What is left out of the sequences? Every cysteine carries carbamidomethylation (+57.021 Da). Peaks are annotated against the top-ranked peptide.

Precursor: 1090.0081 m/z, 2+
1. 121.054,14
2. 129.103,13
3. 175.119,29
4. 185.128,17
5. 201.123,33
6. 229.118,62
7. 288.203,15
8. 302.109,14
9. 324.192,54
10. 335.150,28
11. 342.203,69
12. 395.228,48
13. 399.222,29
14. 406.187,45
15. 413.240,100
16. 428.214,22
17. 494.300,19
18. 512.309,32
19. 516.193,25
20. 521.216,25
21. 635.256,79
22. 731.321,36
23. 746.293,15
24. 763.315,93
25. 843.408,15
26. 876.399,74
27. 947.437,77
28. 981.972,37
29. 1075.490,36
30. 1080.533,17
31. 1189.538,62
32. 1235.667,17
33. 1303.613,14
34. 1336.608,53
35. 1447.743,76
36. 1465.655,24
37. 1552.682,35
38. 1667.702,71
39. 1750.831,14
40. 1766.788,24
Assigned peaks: 175.119 [y_1] | 335.150 [y_2] | 406.187 [y_3] | 521.216 [y_4] | 635.256 [y_5] | 763.315 [y_6] | 876.399 [y_7] | 947.437 [y_8] | 1075.490 [y_9] | 1189.538 [y_10] | 1336.608 [y_11] | 1465.655 [y_12] | 1552.682 [y_13] | 1667.702 [y_14] | 1766.788 [y_15] | 229.118 [b_2] | 342.203 [b_3] | 413.240 [b_4] | 512.309 [b_5] | 843.408 [b_8] | 1303.613 [b_12] | 746.293 [y_6-NH3] | 324.192 [b_3-H2O] | 395.228 [b_4-H2O] | 494.300 [b_5-H2O] | 201.123 [a_2] | 185.128 [LA internal] | 399.222 [LAVD internal]
Rank 1: EVLAVDSEFNQALQNDACR
Confidence in the match: secure
Matched intensity: 81%
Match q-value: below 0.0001
Measured neutral mass: 2178.002 Da

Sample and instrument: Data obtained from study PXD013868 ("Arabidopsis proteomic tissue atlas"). The sample material stems from Arabidopsis thaliana. The sample: strain: Columbia-0; genotype: wild type. The proteins were cleaved with trypsin. The spectra come from Q Exactive HF, and fragmentation was by HCD.